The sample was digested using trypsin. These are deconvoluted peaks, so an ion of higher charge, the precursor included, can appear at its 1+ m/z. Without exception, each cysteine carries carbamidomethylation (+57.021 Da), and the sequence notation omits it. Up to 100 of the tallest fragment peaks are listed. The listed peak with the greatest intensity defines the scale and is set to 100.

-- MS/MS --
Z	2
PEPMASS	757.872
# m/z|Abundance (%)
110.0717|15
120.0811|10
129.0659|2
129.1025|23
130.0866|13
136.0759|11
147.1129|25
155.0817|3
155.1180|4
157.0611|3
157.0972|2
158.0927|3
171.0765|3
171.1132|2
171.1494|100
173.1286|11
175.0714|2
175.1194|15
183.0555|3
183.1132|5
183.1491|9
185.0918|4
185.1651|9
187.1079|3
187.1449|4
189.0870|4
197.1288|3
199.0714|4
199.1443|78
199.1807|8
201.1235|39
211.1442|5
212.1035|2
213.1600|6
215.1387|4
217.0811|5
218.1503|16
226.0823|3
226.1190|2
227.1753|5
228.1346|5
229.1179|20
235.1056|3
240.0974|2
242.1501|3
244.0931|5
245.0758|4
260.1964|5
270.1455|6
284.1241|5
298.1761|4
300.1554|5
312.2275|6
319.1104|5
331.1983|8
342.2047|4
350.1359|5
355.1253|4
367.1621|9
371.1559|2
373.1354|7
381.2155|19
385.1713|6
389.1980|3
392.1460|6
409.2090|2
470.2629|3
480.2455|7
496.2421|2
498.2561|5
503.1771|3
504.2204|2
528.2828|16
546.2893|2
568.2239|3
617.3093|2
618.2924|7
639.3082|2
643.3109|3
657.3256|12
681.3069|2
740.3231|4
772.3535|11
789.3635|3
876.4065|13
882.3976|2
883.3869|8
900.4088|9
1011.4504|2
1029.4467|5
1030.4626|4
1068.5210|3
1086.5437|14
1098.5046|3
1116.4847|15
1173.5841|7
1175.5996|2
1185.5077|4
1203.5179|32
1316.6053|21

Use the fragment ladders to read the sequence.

Precursor m/z = 757.872, charge = 2+, neutral mass = 1513.729 Da.

y series, C-terminal end first, starting from the mass of water plus a proton (19.018):
y1 147.1129: +128.0951 = K
y2 218.1503: +71.0374 = A
y3 381.2155: +163.0652 = Y
y4 528.2828: +147.0673 = F
y5 657.3256: +129.0428 = E
y6 772.3535: +115.0279 = D
y7 900.4088: +128.0553 = Q
y8 1029.4467: +129.0379 = E
y9 1116.4847: +87.0380 = S
y10 1203.5179: +87.0332 = S
y11 1316.6053: +113.0874 = L/I
From the last y ion up to MH+: 198.13 = a gap consistent with V + V

The b series is read from the N-terminus and starts from a proton (1.007):
b2 199.1443: +198.1370 = a gap consistent with V + V
b3 312.2275: +113.0832 = L/I

From these steps alone: <gap 198.1370>LSSEQDEFYAK. Each L may be isoleucine.

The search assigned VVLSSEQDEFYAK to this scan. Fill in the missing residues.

VV weighs 198.137, for the gap of 198.1370.
Calculated mass 1513.730 Da; observed 1513.729 Da.

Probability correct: 99%
Ions assigned:
120.0811  immonium F
129.1025  y1-H2O
130.0866  y1-NH3
136.0759  immonium Y
147.1129  y1
157.0611  int(SS-H2O)
171.1494  a2
175.0714  int(SS)
185.1651  int(VL-CO)
189.0870  int(SE-CO)
199.0714  int(SE-H2O)
199.1443  b2
201.1235  y2-NH3
213.1600  int(VL)
217.0811  int(SE)
218.1503  y2
235.1056  int(YA)
244.0931  int(QD)
245.0758  int(DE)
312.2275  b3
355.1253  int(EQD-H2O)
373.1354  int(EQD)
381.2155  y3
392.1460  int(DEF)
528.2828  y4
639.3082  y5-H2O
657.3256  y5
772.3535  y6
882.3976  y7-H2O
883.3869  y7-NH3
900.4088  y7
1011.4504  y8-H2O
1029.4467  y8
1116.4847  y9
1185.5077  y10-H2O
1203.5179  y10
1316.6053  y11